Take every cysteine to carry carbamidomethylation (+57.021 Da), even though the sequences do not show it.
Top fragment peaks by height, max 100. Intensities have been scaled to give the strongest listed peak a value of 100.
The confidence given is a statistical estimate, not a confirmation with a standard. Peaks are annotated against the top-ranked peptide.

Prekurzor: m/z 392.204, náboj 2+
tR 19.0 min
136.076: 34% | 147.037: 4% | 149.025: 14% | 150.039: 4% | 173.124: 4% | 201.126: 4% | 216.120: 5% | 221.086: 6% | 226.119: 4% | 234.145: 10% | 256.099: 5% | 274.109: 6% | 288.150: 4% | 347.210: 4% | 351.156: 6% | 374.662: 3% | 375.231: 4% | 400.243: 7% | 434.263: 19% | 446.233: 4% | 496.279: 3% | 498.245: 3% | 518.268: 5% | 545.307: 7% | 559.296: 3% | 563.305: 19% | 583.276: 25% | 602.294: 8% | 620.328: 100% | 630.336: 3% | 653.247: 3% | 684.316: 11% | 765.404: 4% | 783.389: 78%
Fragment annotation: 234.145 y2, 434.263 y4, 563.305 y5, 620.328 y6, 783.389 prec, 136.076 imm. Y
Possible peptides: {"YGESISK": "95%"}
Modifications: none
Chemical formula: C34H54N8O13
Intensity explained: 62%
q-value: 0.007
Neutral mass: 782.393 Da

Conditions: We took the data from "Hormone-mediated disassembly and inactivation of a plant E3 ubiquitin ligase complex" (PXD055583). Taxon: Arabidopsis thaliana. The digest was prepared with trypsin. Analysis was carried out on TripleTOF 5600.